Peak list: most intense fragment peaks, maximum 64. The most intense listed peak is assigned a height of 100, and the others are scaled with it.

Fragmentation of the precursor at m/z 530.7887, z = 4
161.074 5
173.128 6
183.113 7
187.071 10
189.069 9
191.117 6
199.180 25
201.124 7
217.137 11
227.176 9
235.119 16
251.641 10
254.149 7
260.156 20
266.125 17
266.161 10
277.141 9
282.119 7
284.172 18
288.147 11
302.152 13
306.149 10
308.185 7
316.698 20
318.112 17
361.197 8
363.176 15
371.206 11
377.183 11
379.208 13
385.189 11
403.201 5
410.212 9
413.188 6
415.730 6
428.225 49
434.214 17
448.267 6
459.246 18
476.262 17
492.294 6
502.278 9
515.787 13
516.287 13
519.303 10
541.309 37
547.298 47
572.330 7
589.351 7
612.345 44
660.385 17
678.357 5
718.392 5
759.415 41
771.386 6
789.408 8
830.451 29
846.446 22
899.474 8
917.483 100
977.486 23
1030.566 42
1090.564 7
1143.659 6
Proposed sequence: APHQLIEGMIISAFAIGSHK (0.99)
Monoisotopic mass: 2119.1248 Da | Error: +0.4 ppm | Intensity explained: 83% | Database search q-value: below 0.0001 | Taxon: Bdellovibrio bacteriovorus | Order not shown by the fragments: A1-Q4, E7-G8, H19-K20
Interpreted peaks: 284.172 y(2), 371.206 y(3), 428.225 y(4), 541.309 y(5), 612.345 y(6), 759.415 y(7), 830.451 y(8), 415.730 y(8)²⁺, 917.483 y(9), 459.246 y(9)²⁺, 1030.566 y(10), 515.787 y(10)²⁺, 1143.659 y(11), 572.330 y(11)²⁺, 434.214 b(4), 547.298 b(5), 660.385 b(6), 846.446 b(8), 977.486 b(9), 1090.564 b(10), 266.161 y(2)-H2O, 410.212 y(4)-H2O, 899.474 y(9)-H2O, 288.147 b(3)-H2O, 519.303 a(5), 161.074 internal-GM-CO, 173.128 internal-IS-CO, 183.113 internal-IS-H2O, 187.071 internal-EG, 189.069 internal-GM, 199.180 internal-LI-CO, 201.124 internal-IS, 227.176 internal-LI, 235.119 internal-PH, 266.125 internal-HQ, 282.119 internal-GSH, 302.152 internal-GMI, 318.112 internal-EGM, 363.176 internal-PHQ, 377.183 internal-SAFA, 379.208 internal-HQL, 476.262 internal-PHQL, 492.294 internal-HQLI, 718.392 internal-PHQLIE, 516.287 y(10)²⁺ M+1

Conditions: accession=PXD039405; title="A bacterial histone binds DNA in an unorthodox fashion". Experimental condition: organism: Bdellovibrio bacteriovorus; material: cells; extract: whole cell extract; method: Q Exactive, HCD, 120 min gradient. Digest: trypsin. The fragmentation method was HCD.